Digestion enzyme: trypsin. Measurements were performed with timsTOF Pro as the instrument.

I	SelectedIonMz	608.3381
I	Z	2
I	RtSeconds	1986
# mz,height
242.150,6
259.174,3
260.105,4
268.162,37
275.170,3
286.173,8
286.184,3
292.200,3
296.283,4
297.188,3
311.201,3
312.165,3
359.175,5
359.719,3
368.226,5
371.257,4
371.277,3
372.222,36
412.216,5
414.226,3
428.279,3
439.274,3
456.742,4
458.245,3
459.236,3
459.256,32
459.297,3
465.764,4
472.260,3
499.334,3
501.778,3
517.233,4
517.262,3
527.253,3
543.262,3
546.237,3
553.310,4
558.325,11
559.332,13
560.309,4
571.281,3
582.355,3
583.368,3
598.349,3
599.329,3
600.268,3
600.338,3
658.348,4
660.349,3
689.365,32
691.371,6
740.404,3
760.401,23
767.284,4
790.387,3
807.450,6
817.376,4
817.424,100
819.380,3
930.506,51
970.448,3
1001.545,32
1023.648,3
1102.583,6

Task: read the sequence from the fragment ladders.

The precursor at m/z 608.3381 with charge 2+ has a neutral mass of 1214.662 Da.

y ladder as read from the C-terminus, with water plus a proton (19.018) as the base:
y? 275.170: +256.152 = perhaps K + Q (order unknown)
y? 372.222: +97.052 = P
y? 459.256: +87.034 = S
y? 558.325: +99.069 = V
y? 689.365: +131.040 = M
y? 760.401: +71.036 = A
y? 817.424: +57.023 = G
y? 930.506: +113.082 = L/I
y? 1001.545: +71.039 = A
y? 1102.583: +101.038 = T
Last y ion to MH+: 113.09 = L/I

From the N-terminus, the b series, with one proton (1.007) as its origin:
b? 286.173: +285.166 = perhaps V + W (order unknown)
b? 658.348: +372.175 = a mass that would fit W + W

The steps fix LTALGAMVSP[256.152 Da], where a mass stands for residues that they leave open. Leu and Ile weigh the same, so both are written L.

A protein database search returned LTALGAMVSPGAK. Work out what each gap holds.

The gap of 256.152 is GAK, calculated 256.154.
Whole peptide: calculated 1214.669 Da, measured 1214.662.

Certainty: 0.99
Ion assignments:
242.150 → int ALG
260.105 → int GAM
268.162 → b3-H2O
275.170 → y3
286.173 → b3
359.175 → int GAMV
372.222 → y4
459.256 → y5
465.764 → y10 2+
558.325 → y6
599.329 → precursor-H2O 2+
658.348 → b7
689.365 → y7
760.401 → y8
817.424 → y9
930.506 → y10
1001.545 → y11
1102.583 → y12